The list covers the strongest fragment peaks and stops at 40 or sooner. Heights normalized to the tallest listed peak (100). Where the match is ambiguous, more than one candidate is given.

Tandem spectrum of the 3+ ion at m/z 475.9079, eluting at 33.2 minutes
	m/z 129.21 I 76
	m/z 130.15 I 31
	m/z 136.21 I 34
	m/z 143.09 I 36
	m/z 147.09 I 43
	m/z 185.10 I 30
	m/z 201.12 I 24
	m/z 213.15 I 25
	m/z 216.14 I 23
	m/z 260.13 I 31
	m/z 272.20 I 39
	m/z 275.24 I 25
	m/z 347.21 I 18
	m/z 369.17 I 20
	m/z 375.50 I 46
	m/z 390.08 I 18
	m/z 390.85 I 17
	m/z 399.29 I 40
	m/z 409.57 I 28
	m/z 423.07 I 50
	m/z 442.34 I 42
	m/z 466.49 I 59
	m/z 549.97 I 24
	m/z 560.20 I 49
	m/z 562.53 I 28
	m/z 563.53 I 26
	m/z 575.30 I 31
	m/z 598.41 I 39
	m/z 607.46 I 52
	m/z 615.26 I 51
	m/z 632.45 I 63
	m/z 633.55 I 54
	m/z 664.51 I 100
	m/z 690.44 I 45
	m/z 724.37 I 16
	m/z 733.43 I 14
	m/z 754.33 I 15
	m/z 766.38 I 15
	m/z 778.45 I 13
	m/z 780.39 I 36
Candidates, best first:
1. EHLYFEM[+15.9949]VTIK | low
Precursor neutral mass: 1424.702 Da
Annotated peaks: 147.09 [y1], 260.13 [y2], 607.46 [y5], 369.17 [y6++], 442.34 [y7++], 272.20 [b4++], 690.44 [b5], 129.21 [y1-H2O], 136.21 [immonium Y]

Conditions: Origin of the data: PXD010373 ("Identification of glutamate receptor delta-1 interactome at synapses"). Sample from Mus musculus. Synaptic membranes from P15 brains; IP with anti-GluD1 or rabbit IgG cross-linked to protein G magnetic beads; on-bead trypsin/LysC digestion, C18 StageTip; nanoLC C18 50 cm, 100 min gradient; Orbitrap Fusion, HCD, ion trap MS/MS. Sample details: strain: Swiss; material: brain synaptic membrane fraction; time: postnatal day 15; extract: immunoprecipitation, on-bead tryptic digest. Proteolytic enzyme: trypsin. MS2 spectra: HCD, acquired on Orbitrap Fusion Lumos. MS2 resolution: low (0.5 m/z tolerance).